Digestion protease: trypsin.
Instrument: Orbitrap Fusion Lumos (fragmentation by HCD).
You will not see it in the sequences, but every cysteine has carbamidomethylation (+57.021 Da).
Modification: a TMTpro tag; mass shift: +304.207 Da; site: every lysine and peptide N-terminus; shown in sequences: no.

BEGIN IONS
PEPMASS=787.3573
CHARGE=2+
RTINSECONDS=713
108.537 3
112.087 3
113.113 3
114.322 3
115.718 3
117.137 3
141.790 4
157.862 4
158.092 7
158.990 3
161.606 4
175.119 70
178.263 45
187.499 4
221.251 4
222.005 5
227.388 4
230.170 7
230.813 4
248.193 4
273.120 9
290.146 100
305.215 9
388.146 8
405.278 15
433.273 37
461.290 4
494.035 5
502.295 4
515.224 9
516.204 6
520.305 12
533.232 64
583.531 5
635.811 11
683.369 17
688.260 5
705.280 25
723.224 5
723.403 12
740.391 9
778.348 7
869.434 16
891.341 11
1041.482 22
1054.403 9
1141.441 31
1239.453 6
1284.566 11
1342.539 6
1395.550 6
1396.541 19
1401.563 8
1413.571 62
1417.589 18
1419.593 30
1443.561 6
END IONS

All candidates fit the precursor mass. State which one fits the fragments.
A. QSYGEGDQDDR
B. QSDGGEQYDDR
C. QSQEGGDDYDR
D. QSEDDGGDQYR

Best fit: A
How many b and y ions match? 14 for A, 7 for B, 7 for C and 5 for D.

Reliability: 99%
Labelled peaks: 112.087 immonium R-17; 158.092 y1-17; 175.119 y1; 273.120 y2-17; 290.146 y2; 305.215 tag ion; 388.146 y3-17; 405.278 a1; 433.273 b1; 502.295 b2-18; 515.224 y4-18; 516.204 y4-17; 520.305 b2; 533.232 y4; 683.369 b3; 688.260 y6-17; 705.280 y6; 740.391 b4; 778.348 parent-18^2; 869.434 b5; 891.341 y8; 1041.482 b7; 1054.403 y9; 1141.441 y10; 1284.566 b9